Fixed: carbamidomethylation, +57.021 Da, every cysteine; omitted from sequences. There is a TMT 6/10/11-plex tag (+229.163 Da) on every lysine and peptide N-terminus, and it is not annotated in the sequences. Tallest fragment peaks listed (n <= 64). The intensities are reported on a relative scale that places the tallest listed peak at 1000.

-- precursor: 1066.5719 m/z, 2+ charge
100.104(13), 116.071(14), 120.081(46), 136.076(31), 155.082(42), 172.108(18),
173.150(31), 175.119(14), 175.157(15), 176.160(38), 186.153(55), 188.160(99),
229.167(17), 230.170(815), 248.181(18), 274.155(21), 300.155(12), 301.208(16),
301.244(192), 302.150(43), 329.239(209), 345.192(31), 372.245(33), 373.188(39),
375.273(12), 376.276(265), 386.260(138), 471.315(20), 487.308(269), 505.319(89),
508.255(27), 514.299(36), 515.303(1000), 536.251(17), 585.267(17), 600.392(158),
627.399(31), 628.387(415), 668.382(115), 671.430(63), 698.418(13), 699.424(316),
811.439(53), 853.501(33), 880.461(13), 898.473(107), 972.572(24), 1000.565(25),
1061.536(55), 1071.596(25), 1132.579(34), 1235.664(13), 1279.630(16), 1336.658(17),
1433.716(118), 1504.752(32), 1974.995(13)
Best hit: VGEIAPGFAYSE(+14.02)YEK (confidence 0.90)
Intensity explained: 89% | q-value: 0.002 | Species: Mus musculus | Neutral mass: 2131.129 Da | Order not fixed by the main ion series: none
Fragment matches: 120.081 -> F immonium, 136.076 -> Y immonium, 155.082 -> PG internal, 230.170 -> cleaved tag, 300.155 -> GEI internal, 301.244 -> a1, 302.150 -> PGF internal, 329.239 -> b1, 373.188 -> APGF internal, 376.276 -> y1, 386.260 -> b2, 487.308 -> a3, 505.319 -> y2, 515.303 -> b3, 536.251 -> PGFAY internal, 600.392 -> a4, 628.387 -> b4, 668.382 -> y3, 671.430 -> a5, 699.424 -> b5, 811.439 -> y4, 853.501 -> b7, 880.461 -> y5-H2O, 898.473 -> y5, 972.572 -> a8, 1000.565 -> b8, 1061.536 -> y6, 1071.596 -> b9, 1132.579 -> y7, 1279.630 -> y8, 1336.658 -> y9, 1433.716 -> y10, 1504.752 -> y11

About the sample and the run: The material is from Mus musculus. Digested with trypsin. Instrument: Q Exactive (fragmentation by HCD).